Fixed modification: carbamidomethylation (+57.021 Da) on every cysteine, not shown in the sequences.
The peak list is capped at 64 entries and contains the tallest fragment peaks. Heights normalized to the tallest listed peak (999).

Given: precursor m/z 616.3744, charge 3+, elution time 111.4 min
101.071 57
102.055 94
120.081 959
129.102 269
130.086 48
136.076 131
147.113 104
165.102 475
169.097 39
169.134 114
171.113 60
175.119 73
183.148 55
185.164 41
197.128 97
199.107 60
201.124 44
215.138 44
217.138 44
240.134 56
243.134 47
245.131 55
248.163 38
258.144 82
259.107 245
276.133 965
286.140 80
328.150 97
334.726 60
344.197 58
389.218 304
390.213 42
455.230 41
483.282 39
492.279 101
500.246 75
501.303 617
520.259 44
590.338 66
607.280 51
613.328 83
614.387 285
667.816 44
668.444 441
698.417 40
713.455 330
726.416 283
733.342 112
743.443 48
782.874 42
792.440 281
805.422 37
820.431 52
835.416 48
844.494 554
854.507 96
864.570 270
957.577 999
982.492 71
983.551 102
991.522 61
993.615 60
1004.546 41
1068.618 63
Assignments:
175.119,y1 +R
668.444,y6
334.726,y6(2+)
864.570,y8 +PV
993.615,y9 +E
500.246,b4
613.328,b5 +I
726.416,b6 +L
854.507,b7 +K
983.551,b8 +E
492.279,b8(2+)
590.338,b10(2+) +PV
698.417,a6
102.055,immonium E
Match: RLDDILKEPVPLALVR, good, 90%
Elemental formula: C84H147N23O23
Mass error: -1.4 ppm
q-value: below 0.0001
Precursor neutral mass: 1846.101 Da
Probably mixed in: FQLMVLPGVTK (2+), giving y1 147.113, b2 276.133, b3 389.218, y5 501.303, b4 520.259, y6 614.387, y7 713.455, y8 844.494, y9 957.577

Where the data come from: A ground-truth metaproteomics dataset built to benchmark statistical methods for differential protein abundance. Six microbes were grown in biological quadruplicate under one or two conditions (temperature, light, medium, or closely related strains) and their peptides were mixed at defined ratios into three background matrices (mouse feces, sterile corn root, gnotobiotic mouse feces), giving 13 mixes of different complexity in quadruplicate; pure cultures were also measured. The protein sample was treated with trypsin for digestion. Recorded with HCD fragmentation (instrument: Orbitrap Exploris 480).